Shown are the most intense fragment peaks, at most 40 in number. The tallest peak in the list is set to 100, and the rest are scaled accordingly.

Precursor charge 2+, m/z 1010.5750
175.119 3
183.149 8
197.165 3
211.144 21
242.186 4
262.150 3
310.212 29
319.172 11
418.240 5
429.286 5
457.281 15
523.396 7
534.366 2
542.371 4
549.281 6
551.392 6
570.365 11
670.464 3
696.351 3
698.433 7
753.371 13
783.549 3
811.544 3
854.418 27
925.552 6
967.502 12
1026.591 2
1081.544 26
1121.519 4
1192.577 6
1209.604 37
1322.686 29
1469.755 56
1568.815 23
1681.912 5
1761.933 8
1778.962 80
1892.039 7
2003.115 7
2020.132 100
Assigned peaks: y1 = 175.119, y2 = 262.150, y3 = 319.172, y4 = 418.240, y5 = 549.281, y6 = 696.351, y7 = 753.371, y8 = 854.418, y9 = 967.502, y10 = 1081.544, y11 = 1209.604, y12 = 1322.686, y13 = 1469.755, y14 = 1568.815, y15 = 1681.912, y16 = 1778.962, y17 = 1892.039, b2 = 242.186, b5 = 551.392, b7 = 811.544, y11-NH3 = 1192.577, y16-NH3 = 1761.933, b5-NH3 = 534.366, a5 = 523.396, a7 = 783.549, precursor = 2020.132, int. IP-CO = 183.149, int. IP = 211.144, int. PLV = 310.212, int. PLVF = 457.281, int. PLVFL = 570.365
Hits:
* KIPLVFLQNITGFMVGSR [almost certain, 99%]
PTMs: none
Calculated monoisotopic mass: 2019.1339 Da
Backbone bonds with an ion: 17 of 17
Stretches of unproven order: none

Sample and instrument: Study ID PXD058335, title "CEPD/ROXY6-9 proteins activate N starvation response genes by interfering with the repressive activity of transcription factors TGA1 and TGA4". Derived from Arabidopsis thaliana. Sample conditions: strain: Col-0; material: root; treatment: biotin 150 µM, 1 h; extract: streptavidin pull-down of biotinylated proteins. The digestion used trypsin. Spectrometer: Q Exactive HF. These are deconvoluted peaks, so an ion of higher charge, the precursor included, can appear at its 1+ m/z.